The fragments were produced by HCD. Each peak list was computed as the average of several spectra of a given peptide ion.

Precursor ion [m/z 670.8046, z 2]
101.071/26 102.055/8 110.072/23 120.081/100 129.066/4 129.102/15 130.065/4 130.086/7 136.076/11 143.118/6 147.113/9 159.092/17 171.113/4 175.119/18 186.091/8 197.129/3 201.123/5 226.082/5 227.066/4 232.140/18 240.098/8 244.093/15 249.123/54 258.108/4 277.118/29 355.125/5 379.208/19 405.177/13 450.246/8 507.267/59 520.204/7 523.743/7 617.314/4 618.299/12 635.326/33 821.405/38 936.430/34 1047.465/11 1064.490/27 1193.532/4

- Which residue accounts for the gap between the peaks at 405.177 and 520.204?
  Gap 115.027: aspartate (D), residue mass 115.027.

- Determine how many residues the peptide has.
  The peptide is 11 residues long.

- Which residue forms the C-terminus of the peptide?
  R, that is, arginine.

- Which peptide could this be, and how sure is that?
  FEQDWQGAFGR (99%)

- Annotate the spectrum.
  101.071 = Imm-Q; 102.055 = Imm-E; 120.081 = Imm-F; 129.066 = internal GA; 159.092 = Imm-W; 175.119 = y1; 186.091 = internal QG; 232.140 = y2; 240.098 = internal EQ-H2O; 244.093 = internal QD; 249.123 = a2; 258.108 = internal EQ; 277.118 = b2; 379.208 = y3; 405.177 = b3; 450.246 = y4; 507.267 = y5; 520.204 = b4; 523.743 = y9-H2O++; 618.299 = y6-NH3; 635.326 = y6; 821.405 = y7; 936.430 = y8; 1047.465 = y9-NH3; 1064.490 = y9; 1193.532 = y10

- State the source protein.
  Fructose-6-phosphate aldolase 1 (fsaA, P78055), residues 207 to 217.

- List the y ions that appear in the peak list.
  y1, y2, y3, y4, y5, y6, y7, y8, y9 and y10.